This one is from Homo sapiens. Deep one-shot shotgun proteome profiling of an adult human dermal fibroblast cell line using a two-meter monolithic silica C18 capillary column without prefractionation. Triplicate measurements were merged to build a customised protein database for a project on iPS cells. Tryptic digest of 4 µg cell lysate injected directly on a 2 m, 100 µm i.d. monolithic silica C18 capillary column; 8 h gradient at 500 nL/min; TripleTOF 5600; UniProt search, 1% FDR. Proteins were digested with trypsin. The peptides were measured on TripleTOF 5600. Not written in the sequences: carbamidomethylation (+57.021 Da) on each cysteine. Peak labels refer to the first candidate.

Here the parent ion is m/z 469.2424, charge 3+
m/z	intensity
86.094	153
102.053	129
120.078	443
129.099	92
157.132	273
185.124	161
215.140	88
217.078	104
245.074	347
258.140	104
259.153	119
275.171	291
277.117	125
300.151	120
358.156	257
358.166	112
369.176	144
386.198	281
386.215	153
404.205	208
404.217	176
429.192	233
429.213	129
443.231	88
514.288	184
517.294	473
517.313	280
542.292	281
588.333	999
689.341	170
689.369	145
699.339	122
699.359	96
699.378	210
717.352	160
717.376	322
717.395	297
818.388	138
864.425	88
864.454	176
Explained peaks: 275.171 (y_2); 404.217 (y_3); 517.294 (y_4); 259.153 (y_4^2); 588.333 (y_5); 717.376 (y_6); 864.454 (y_7); 300.151 (b_3); 429.192 (b_4); 542.292 (b_5); 689.341 (b_6); 818.388 (b_7); 258.140 (y_2-NH3); 386.198 (y_3-H2O); 699.359 (y_6-H2O); 157.132 (a_2); 514.288 (a_5); 245.074 (int(DE)); 277.117 (int(FE)); 86.094 (immonium L/I); 102.053 (immonium E)
First choice: ALDELFEAIEQK
Confidence: high
PTMs: none | Elemental formula: C63H100N14O22 | Monoisotopic mass: 1404.7137 Da | Bonds covered: 8 of 11 | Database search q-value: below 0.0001 | Protein match: Inverted formin-2 (INF2, Q27J81) | Species: Homo sapiens | Residues whose order the peaks leave open: A1-D3, Q11-K12